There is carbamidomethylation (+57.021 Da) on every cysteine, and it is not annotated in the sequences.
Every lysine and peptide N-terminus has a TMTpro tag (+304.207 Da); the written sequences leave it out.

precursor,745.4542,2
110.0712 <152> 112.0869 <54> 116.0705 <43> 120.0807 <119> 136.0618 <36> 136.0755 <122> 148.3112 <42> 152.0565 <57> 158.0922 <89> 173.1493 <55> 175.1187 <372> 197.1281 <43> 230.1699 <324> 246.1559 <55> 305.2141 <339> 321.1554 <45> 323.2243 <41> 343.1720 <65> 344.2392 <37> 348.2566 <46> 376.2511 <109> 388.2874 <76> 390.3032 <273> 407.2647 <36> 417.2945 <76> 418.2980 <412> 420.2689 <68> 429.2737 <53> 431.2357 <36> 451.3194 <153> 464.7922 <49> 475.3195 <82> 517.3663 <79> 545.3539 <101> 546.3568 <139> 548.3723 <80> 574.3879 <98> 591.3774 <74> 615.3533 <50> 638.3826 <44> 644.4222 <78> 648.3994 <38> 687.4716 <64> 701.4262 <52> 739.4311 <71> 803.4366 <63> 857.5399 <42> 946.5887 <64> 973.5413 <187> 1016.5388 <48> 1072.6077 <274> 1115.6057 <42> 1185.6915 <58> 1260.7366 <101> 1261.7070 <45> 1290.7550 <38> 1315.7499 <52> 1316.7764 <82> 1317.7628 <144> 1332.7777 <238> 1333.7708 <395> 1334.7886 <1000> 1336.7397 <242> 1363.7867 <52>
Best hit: IVGLSTALANAR (99%)
Precursor mass error: -0.7 ppm
Intensity explained: 34%
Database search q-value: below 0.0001
Protein: Activating signal cointegrator 1 complex subunit 3 (ASCC3, Q8N3C0)
Position in protein: 1486-1497
Taxon: Homo sapiens
Fragment ions:
imm R-17 112.0869
y1-17 158.0922
y1 175.1187
y2 246.1559
whole tag 305.2141
y3-17 343.1720
a1 390.3032
b1 418.2980
y4 431.2357
b2 517.3663
b3 574.3879
y6 615.3533
b4 687.4716
y8 803.4366
b6-18 857.5399
b7 946.5887
y10 973.5413
y11 1072.6077
Probable second peptide in the scan: AVYTLTSLYR, charge 2, m/z 745.93; its peaks: b2 475.3195, b3 638.3826, b4 739.4311, y8 1016.5388, y9 1115.6057

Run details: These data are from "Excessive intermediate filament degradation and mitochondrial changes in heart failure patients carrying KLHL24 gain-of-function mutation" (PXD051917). Taxon: Homo sapiens. Digestion protease: trypsin. Spectra were acquired by HCD fragmentation; the instrument was Orbitrap Exploris 480.